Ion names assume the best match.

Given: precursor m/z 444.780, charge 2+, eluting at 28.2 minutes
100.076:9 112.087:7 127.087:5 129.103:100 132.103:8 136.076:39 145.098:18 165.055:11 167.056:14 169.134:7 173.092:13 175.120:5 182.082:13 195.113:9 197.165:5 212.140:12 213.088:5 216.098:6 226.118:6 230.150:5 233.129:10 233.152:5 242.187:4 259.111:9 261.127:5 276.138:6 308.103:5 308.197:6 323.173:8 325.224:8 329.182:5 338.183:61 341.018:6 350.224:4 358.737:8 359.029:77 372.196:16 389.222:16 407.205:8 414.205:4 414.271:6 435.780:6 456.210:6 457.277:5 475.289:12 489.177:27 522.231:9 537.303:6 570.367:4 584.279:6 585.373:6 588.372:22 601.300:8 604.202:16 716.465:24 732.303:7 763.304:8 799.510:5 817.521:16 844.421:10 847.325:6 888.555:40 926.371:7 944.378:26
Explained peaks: y1+ 132.103, a2+ 145.098, b2+ 173.092, y2+ 233.152, y3-H2O+ 329.182, y6-NH3++ 350.224, y6++ 358.737, b4+ 414.271, prec-H2O++ 435.780, y4-H2O+ 457.277, y4+ 475.289, y5-H2O+ 570.367, y5+ 588.372, y6+ 716.465, y7-H2O+ 799.510, y7+ 817.521, prec+ 888.555
Peptide call: ATKLKNTL
P(correct): 95%
Alternatives: none in contention
Modifications: none
Calculated mass: 887.5440 Da
Matched intensity: 23%
Cleavages seen: 6 of 7
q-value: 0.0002
From protein: StAR-related lipid transfer protein 4 (STARD4, Q96DR4)
Location: 11-18
Observed mass: 887.545 Da

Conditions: The sample under study is from Homo sapiens. Conditions of this sample: extract: MHC class I immunoprecipitated peptides. Prep note: protease digestion skipped. Mass spectrometer: orbitrap.